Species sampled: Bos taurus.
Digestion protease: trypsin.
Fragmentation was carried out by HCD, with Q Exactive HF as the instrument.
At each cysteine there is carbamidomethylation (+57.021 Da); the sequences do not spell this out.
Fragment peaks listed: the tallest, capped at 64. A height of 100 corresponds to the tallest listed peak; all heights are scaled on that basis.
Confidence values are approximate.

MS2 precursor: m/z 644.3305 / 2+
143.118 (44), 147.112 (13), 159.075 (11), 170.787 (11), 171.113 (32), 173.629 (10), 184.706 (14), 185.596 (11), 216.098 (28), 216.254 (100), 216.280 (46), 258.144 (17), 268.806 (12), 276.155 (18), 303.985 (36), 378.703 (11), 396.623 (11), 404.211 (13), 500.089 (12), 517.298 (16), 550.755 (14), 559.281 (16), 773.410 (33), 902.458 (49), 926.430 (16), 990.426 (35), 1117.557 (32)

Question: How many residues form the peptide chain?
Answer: Its length is 11 residues.

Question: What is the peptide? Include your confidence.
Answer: VASQEQQLQEK
Chance of being right: 99%
Also possible: none close

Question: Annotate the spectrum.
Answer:
  143.118 a2
  147.112 y1
  159.075 internal AS
  171.113 b2
  216.098 internal SQ
  258.144 b3
  276.155 y2
  378.703 y6-NH3^2+
  404.211 y3
  517.298 y4
  550.755 y9-NH3^2+
  559.281 y9^2+
  773.410 y6
  902.458 y7
  1117.557 y9

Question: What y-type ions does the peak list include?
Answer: y1, y2, y3, y4, y6, y7 and y9.